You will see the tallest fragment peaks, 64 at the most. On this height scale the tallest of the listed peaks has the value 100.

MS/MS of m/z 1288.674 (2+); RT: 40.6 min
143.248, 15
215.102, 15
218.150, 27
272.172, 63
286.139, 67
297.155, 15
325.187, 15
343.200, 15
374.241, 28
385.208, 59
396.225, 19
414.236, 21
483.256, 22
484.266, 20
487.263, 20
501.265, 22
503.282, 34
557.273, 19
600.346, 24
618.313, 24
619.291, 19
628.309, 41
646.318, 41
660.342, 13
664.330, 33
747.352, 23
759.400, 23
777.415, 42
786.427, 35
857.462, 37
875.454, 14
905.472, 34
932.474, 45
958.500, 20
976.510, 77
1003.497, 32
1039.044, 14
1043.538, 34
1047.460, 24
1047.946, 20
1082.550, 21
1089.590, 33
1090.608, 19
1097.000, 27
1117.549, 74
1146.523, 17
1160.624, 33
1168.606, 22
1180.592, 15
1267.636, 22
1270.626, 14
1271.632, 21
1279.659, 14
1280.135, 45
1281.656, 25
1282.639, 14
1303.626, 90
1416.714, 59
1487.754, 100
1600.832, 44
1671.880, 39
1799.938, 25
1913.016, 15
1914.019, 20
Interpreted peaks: 218.15 -> y2 +AK | 374.24 -> y4 +GV | 503.28 -> y5 +E | 618.31 -> y6 +D | 747.35 -> y7 +E | 875.45 -> y8 +K | 932.47 -> y9 +G | 1003.50 -> y10 +A | 1117.55 -> y11 +N | 1303.63 -> y12 +W | 1416.71 -> y13 +L | 1487.75 -> y14 +A | 1600.83 -> y15 +I | 1671.88 -> y16 +A | 1799.94 -> y17 +Q | 1913.02 -> y18 +L | 343.20 -> b4 | 414.24 -> b5 +A | 501.27 -> b6 +S | 664.33 -> b7 +Y | 777.42 -> b8 +L | 905.47 -> b9 +Q | 976.51 -> b10 +A | 1089.59 -> b11 +I | 1160.62 -> b12 +A | 325.19 -> b4-H2O | 396.23 -> b5-H2O | 483.26 -> b6-H2O | 646.32 -> b7-H2O | 759.40 -> b8-H2O | 958.50 -> b10-H2O | 1279.66 -> prec-H2O++ | 1914.02 -> y18 iso1
Assignment: AAVTASYLQAIALWNAGKEDEGVAK
Confidence: secure, 99%
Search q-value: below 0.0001 | Taxon: Akkermansia muciniphila | Measured neutral mass: 2575.333 Da | Residues the ladder does not order: A1-T4, G22-V23, A24-K25
Looks chimeric with: DVAVVGCSTDSEFSHWAWINTPR (2+, m/z 1289.10): 215.10 -> b2 | 272.17 -> y2 | 286.14 -> b3 | 385.21 -> b4 | 487.26 -> y4 | 600.35 -> y5 | 786.43 -> y6 | 857.46 -> y7 | 1043.54 -> y8 | 1267.64 -> y10

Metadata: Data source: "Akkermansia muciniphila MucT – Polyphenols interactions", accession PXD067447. Sample from Akkermansia muciniphila ATCC BAA-835. Experimental condition: strain: MucT (ATCC BAA-835); material: cells; medium: basal medium; treatment: vehicle control; time: 12 h. Proteolysis was carried out with trypsin. The fragmentation method was HCD, and the measurements were made on Orbitrap Exploris 480.